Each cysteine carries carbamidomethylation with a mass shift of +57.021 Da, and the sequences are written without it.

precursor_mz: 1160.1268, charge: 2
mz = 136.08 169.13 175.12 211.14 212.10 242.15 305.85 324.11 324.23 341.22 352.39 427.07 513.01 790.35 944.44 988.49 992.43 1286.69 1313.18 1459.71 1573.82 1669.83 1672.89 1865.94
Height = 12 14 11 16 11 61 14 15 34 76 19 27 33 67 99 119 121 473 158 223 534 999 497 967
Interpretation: LQVLPVPLPLAWGGAEEASSER (high, 90%)
Modified residues: none
Error: +5.2 ppm
Explained intensity: 55%
Bond coverage: 7 of 21
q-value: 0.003
Stretches of unproven order: L1-Q2, P5-V6, P7-L8, P9-W12, G13-E21
Peak identities: 175.12: y1+, 992.43: y10+, 1459.71: y14+, 1669.83: y16+, 1865.94: y18+, 242.15: b2+, 341.22: b3+, 211.14: internal-LP, 324.23: internal-LPL

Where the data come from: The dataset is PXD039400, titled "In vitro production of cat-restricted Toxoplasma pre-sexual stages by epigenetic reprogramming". Species in the dataset: Homo sapiens and Toxoplasma gondii RH. Cleavage enzyme: trypsin. The instrument in this experiment was Q Exactive HF.